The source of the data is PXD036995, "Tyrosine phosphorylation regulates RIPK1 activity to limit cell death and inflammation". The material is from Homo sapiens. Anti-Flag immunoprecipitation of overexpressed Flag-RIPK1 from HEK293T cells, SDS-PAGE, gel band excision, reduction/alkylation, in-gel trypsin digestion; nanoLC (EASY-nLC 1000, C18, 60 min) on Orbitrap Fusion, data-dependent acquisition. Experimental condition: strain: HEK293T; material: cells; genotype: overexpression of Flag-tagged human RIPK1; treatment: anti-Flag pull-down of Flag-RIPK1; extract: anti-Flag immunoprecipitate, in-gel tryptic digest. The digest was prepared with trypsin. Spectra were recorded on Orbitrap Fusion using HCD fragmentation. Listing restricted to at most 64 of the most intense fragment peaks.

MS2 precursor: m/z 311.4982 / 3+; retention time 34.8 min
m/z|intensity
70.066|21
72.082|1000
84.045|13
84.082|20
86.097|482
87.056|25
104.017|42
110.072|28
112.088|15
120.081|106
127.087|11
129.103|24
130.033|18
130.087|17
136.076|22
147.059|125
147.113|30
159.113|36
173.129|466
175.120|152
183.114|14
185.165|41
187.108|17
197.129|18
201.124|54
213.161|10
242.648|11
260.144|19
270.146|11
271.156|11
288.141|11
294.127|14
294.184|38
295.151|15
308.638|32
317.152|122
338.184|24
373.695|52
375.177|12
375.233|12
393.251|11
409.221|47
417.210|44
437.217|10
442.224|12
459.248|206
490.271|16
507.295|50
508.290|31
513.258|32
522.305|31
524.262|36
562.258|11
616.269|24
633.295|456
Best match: VSLC[+71.0371]FHR
How sure: 90%
Calculated mass: 931.4698 Da
Precursor error: +3.2 ppm
Share of listed intensity explained: 80%
Backbone bonds with an ion: 5 of 6
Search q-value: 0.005
From protein: Receptor-interacting serine/threonine-protein kinase 1 (RIPK1, Q13546)
Organism: Homo sapiens
Measured neutral mass: 931.473 Da
Residues the ladder does not order: F5-H6
Ion assignments:
m/z 175.120: y1
m/z 459.248: y3
m/z 633.295: y4
m/z 317.152: y4++
m/z 373.695: y5++
m/z 417.210: y6++
m/z 187.108: b2
m/z 295.151: y2-NH3
m/z 442.224: y3-NH3
m/z 616.269: y4-NH3
m/z 308.638: y4-NH3++
m/z 159.113: a2
m/z 173.129: internal-SL-CO
m/z 183.114: internal-SL-H2O
m/z 201.124: internal-SL
m/z 260.144: internal-LC[+71.0371]-CO
m/z 288.141: internal-LC[+71.0371]
m/z 72.082: Imm-V
m/z 86.097: Imm-L/I
m/z 110.072: Imm-H
m/z 112.088: Imm-R-NH3
m/z 120.081: Imm-F